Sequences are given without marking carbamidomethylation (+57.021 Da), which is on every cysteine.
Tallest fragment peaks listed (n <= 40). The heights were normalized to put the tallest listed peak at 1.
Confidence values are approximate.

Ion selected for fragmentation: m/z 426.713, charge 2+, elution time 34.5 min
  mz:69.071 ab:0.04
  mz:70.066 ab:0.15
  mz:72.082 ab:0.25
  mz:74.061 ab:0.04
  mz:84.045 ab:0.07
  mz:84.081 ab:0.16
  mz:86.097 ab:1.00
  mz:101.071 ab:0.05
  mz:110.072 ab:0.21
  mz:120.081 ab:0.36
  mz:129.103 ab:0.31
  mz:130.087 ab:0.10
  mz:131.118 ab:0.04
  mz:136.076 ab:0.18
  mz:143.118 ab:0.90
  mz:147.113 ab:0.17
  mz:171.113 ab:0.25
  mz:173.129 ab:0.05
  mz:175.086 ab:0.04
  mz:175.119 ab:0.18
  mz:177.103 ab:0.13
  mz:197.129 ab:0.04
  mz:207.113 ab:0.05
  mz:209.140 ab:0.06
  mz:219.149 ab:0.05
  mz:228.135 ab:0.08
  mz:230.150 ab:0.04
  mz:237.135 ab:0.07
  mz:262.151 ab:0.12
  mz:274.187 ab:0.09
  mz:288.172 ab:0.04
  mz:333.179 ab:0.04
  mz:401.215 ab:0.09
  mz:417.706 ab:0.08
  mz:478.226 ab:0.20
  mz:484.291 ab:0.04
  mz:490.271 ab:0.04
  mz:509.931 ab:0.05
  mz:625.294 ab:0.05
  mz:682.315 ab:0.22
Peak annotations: Imm-E-H2O = 84.045 | Imm-L/I = 86.097 | Imm-F = 120.081 | a2+ = 143.118 | b2+ = 171.113 | y1+ = 175.119 | b3+ = 228.135 | y2+ = 262.151 | precursor-H2O++ = 417.706 | y4+ = 478.226 | y5+ = 625.294 | y6+ = 682.315
Leading candidate: GLGFSESR
Certainty: high
Mods: none | Elemental formula: C36H57N11O13 | Bonds covered: 5 of 7 | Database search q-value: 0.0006 | Protein: ABC transporter domain-containing protein (Esi_0042_0065, D7G0X5) | Protein's organism: Ectocarpus siliculosus | Precursor neutral mass: 851.411 Da

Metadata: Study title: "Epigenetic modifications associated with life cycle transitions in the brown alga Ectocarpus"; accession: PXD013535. Material from Ectocarpus siliculosus was analysed. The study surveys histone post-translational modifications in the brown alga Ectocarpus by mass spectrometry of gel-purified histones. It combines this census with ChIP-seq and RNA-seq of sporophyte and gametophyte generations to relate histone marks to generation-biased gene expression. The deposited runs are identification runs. Enzyme used for proteolysis: trypsin. The fragmentation method was HCD, and the measurements were made on Q Exactive HF-X.